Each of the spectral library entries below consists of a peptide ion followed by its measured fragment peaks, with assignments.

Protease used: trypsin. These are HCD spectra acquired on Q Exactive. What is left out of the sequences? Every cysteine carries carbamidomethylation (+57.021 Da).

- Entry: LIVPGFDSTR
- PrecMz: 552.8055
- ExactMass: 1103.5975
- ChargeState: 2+
227.175 ... 1.00 = b2
199.180 ... 1.00 = a2
779.366 ... 0.99 = y7
86.097 ... 0.71 = L/I immonium
390.187 ... 0.65 = y7++
682.314 ... 0.26 = y6
136.076 ... 0.22
363.198 ... 0.21 = y3
120.081 ... 0.17 = F immonium
878.434 ... 0.16 = y8
147.113 ... 0.15
129.102 ... 0.13
247.108 ... 0.11
155.081 ... 0.11 = int(PG)
84.045 ... 0.09
251.068 ... 0.09
101.071 ... 0.09
84.081 ... 0.09
294.181 ... 0.09
175.119 ... 0.08 = y1
239.094 ... 0.07
625.295 ... 0.07 = y5
130.086 ... 0.07
478.225 ... 0.06 = y4
403.160 ... 0.06
417.176 ... 0.06 = int(PGFD)
218.150 ... 0.05
86.597 ... 0.05
241.092 ... 0.05
225.044 ... 0.04
565.238 ... 0.04
762.341 ... 0.04 = y7-NH3
326.243 ... 0.03 = b3
127.087 ... 0.03 = int(PG-CO)
264.134 ... 0.03
96.139 ... 0.03
409.168 ... 0.03
407.264 ... 0.03
439.721 ... 0.03 = y8++
276.167 ... 0.03 = y2
169.134 ... 0.03 = int(VP-CO)
761.351 ... 0.03 = y7-H2O
292.127 ... 0.03
167.055 ... 0.03
302.149 ... 0.03 = int(PGF)
246.123 ... 0.03
543.297 ... 0.02
293.112 ... 0.02
371.120 ... 0.02
96.146 ... 0.02
301.059 ... 0.02
197.128 ... 0.02 = int(VP)
274.118 ... 0.02
275.100 ... 0.02
112.087 ... 0.02 = R-NH3 immonium
102.055 ... 0.02
233.165 ... 0.02
221.084 ... 0.02
149.045 ... 0.02
678.323 ... 0.02
202.086 ... 0.02
277.154 ... 0.02
211.144 ... 0.02
390.231 ... 0.02
157.133 ... 0.02
159.092 ... 0.02
86.591 ... 0.02
300.060 ... 0.02
227.039 ... 0.02
226.044 ... 0.02
261.158 ... 0.02
110.071 ... 0.02
719.334 ... 0.02
145.096 ... 0.02
199.200 ... 0.02
297.100 ... 0.02
331.233 ... 0.01
684.410 ... 0.01
202.064 ... 0.01
104.053 ... 0.01
402.173 ... 0.01
860.427 ... 0.01 = y8-H2O
683.414 ... 0.01
167.082 ... 0.01
86.708 ... 0.01
780.239 ... 0.01
260.105 ... 0.01
817.475 ... 0.01
185.128 ... 0.01
281.222 ... 0.01
227.194 ... 0.01
288.099 ... 0.01
520.346 ... 0.01
328.677 ... 0.01
299.061 ... 0.01
199.196 ... 0.01
780.152 ... 0.01
313.149 ... 0.01 = y5++
792.403 ... 0.01
201.122 ... 0.01
Match confidence: 0.99

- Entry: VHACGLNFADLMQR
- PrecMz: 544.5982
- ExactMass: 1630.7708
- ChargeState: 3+
120.081 ... 1.00 = F immonium
662.328 ... 0.45 = y5
455.261 ... 0.37
251.068 ... 0.31
547.302 ... 0.29 = y4
244.165 ... 0.28
752.350 ... 0.25 = b7
434.217 ... 0.22 = y3
175.119 ... 0.22 = y1
382.736 ... 0.21
733.365 ... 0.21 = y6
136.076 ... 0.20
183.149 ... 0.19
554.330 ... 0.18
525.223 ... 0.18 = b5
211.144 ... 0.17
129.102 ... 0.16
237.135 ... 0.14 = b2
638.307 ... 0.12 = b6
764.466 ... 0.12
203.121 ... 0.10
286.151 ... 0.09 = y2-NH3
303.178 ... 0.09 = y2
227.139 ... 0.08
201.123 ... 0.08 = int(DL-CO)
147.113 ... 0.08
308.171 ... 0.08 = b3
667.414 ... 0.08
416.298 ... 0.06
305.659 ... 0.06
409.170 ... 0.06
880.432 ... 0.06 = y7
288.202 ... 0.06
212.103 ... 0.05
326.171 ... 0.05
159.092 ... 0.05
765.457 ... 0.05
310.212 ... 0.05
255.133 ... 0.05
197.129 ... 0.05
405.214 ... 0.05
234.124 ... 0.05
226.155 ... 0.05
229.117 ... 0.05 = int(DL)
130.086 ... 0.05
253.227 ... 0.04
628.381 ... 0.04
272.173 ... 0.04
166.061 ... 0.04
643.390 ... 0.04
171.112 ... 0.04 = int(GL)
530.305 ... 0.04
334.140 ... 0.04 = int(FAD)
899.414 ... 0.04 = b8
610.312 ... 0.04 = a6
274.118 ... 0.04
220.108 ... 0.04
423.225 ... 0.04
468.201 ... 0.04 = b4
191.118 ... 0.04
260.108 ... 0.04 = int(MQ)
143.118 ... 0.03 = int(GL-CO)
338.183 ... 0.03
173.128 ... 0.03
450.214 ... 0.03 = b8++
379.198 ... 0.03
736.352 ... 0.03
217.135 ... 0.03
215.138 ... 0.03
199.180 ... 0.03
645.305 ... 0.03 = y5-NH3
219.150 ... 0.03
183.113 ... 0.03
225.121 ... 0.03
200.103 ... 0.03
417.183 ... 0.03
263.140 ... 0.03
130.065 ... 0.03
169.133 ... 0.03
217.098 ... 0.03
228.135 ... 0.02 = int(LN)
245.095 ... 0.02
454.145 ... 0.02
241.081 ... 0.02
994.473 ... 0.02 = y8
536.312 ... 0.02
724.355 ... 0.02 = a7
115.087 ... 0.02
233.057 ... 0.02
213.123 ... 0.02
358.208 ... 0.02
508.312 ... 0.02
167.081 ... 0.02
312.191 ... 0.02
227.174 ... 0.02
729.496 ... 0.02
231.116 ... 0.02
735.357 ... 0.02
213.159 ... 0.02
213.087 ... 0.02
Match confidence: 0.99